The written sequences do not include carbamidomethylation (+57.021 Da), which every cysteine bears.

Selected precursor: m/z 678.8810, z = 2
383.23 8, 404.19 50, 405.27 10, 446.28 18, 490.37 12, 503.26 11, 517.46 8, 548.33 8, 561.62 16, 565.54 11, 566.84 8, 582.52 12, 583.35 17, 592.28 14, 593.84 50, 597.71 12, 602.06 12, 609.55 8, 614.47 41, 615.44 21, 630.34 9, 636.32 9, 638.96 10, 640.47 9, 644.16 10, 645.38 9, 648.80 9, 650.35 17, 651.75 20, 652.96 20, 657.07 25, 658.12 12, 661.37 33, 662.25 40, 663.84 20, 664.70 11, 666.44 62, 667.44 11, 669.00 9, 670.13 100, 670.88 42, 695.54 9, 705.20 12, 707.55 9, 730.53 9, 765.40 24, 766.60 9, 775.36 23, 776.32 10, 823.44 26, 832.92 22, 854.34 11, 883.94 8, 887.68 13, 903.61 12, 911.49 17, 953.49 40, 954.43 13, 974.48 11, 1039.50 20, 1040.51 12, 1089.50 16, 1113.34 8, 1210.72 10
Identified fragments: 446.28 (y4), 662.25 (y6), 775.36 (y7), 903.61 (y8), 974.48 (y9), 1089.50 (y10), 602.06 (y11(2+)), 650.35 (y12(2+)), 383.23 (b4), 911.49 (b9), 1210.72 (b12), 670.13 (p-H2O(2+)), 776.32 (y7+i)
Proposed peptides: {"GPIDAKLTDAVEK": "very high, 99%"}
Intensity explained: 25%
Bonds covered: 9 of 12
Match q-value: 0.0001
Measured neutral mass: 1355.747 Da

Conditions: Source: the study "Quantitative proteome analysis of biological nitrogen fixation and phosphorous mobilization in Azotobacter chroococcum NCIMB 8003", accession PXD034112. Recorded for this sample: organism: Azotobacter chroococcum; strain: NCIMB 8003; material: cells. The protease here was trypsin. Precursors were fragmented using CID; instrument: Orbitrap Fusion. Fragments were measured at unit resolution, so match them within 0.5 m/z.